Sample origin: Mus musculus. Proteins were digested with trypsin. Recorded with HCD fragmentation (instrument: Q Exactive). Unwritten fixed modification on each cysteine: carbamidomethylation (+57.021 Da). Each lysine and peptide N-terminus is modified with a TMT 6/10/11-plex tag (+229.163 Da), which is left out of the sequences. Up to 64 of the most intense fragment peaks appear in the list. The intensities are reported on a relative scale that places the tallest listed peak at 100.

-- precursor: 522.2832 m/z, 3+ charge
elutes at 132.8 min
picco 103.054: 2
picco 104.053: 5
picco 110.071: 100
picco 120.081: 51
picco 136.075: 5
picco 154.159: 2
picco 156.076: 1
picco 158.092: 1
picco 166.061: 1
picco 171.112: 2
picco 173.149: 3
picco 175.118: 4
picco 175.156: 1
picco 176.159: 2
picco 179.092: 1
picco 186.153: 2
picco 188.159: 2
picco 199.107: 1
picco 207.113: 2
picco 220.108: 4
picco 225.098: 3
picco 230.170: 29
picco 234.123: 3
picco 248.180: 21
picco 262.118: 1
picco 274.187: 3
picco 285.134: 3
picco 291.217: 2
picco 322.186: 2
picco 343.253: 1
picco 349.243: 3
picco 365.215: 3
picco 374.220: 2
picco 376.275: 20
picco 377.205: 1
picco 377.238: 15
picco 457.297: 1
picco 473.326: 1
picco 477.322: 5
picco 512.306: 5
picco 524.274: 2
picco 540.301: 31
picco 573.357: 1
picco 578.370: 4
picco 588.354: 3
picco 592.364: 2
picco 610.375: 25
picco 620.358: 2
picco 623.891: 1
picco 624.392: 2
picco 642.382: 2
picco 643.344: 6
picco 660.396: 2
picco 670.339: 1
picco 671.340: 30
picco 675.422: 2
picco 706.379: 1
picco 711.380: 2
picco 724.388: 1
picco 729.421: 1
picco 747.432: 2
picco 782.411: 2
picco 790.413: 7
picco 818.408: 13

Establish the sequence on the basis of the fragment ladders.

Precursor at m/z 522.2832 and 3+, hence neutral mass 1563.828 Da.

From the C-terminus, the y series, with water plus one proton (19.018) as its origin:
y1 376.275: +357.257 = K(+229.16)
y3 610.375: +234.100 = possibly A + Y, or F + S, or H + P
y4 747.432: +137.057 = H
The last y ion falls 817.40 short of MH+, which corresponds to a gap (residues unknown)

b ions read from the N-terminal end; the starting point is a proton (1.007):
b1 377.238: +376.231 = F with the terminal +229.16
b2 540.301: +163.063 = Y
b3 671.340: +131.039 = M
b4 818.408: +147.068 = F

Combined: FYMFH<gap 234.100>K. These steps give only the mass of each gap.

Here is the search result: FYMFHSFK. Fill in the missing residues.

SF accounts for the 234.100 gap (calc. 234.100).
The whole peptide comes to 1563.831 Da, against 1563.828 measured.

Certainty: 99%
Annotation: 110.07 [Imm-H] | 120.08 [Imm-F] | 540.30 [b2] | 671.34 [b3] | 230.17 [cleaved tag] | 610.38 [y3] | 376.28 [y1] | 377.24 [b1] | 818.41 [b4] | 790.41 [a4] | 643.34 [a3] | 512.31 [a2] | 104.05 [Imm-M] | 136.08 [Imm-Y] | 365.22 [y4-H2O^2] | 349.24 [a1] | 225.10 [HS internal] | 285.13 [FH internal] | 747.43 [y4] | 592.36 [y3-H2O] | 374.22 [y4^2] | 729.42 [y4-H2O]